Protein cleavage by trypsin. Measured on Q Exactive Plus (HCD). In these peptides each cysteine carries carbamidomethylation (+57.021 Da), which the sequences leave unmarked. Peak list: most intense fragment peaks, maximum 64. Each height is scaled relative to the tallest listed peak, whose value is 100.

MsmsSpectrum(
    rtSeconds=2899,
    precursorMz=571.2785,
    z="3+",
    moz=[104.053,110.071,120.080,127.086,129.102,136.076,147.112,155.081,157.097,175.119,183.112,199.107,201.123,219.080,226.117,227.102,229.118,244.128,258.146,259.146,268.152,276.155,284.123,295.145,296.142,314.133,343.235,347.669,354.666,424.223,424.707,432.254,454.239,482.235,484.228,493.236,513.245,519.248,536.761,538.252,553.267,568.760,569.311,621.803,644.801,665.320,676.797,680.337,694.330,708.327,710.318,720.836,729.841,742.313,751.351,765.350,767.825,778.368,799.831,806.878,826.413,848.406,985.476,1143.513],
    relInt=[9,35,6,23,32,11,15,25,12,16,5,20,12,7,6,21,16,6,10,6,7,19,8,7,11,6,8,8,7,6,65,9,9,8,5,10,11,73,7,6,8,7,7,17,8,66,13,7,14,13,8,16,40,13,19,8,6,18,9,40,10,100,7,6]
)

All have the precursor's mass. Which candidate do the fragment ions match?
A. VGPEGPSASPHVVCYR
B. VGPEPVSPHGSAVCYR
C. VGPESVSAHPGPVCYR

Answer: C
In terms of matched b and y ions, the counts are 6 for A, 6 for B and 13 for C.

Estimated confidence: almost certain
Fragment annotation:
175.119 → y1
694.330 → y5
347.669 → y5^2+
751.351 → y6
848.406 → y7
424.707 → y7^2+
493.236 → y8^2+
621.803 → y11^2+
665.320 → y12^2+
729.841 → y13^2+
778.368 → y14^2+
519.248 → y14^3+
806.878 → y15^2+
538.252 → y15^3+
157.097 → b2
720.836 → y13-H2O^2+
129.102 → a2
127.086 → internal GP-CO
155.081 → internal GP
199.107 → internal PE-CO
227.102 → internal PE
258.146 → internal VSA
284.123 → internal GPE
314.133 → internal PES
110.071 → imm. H
136.076 → imm. Y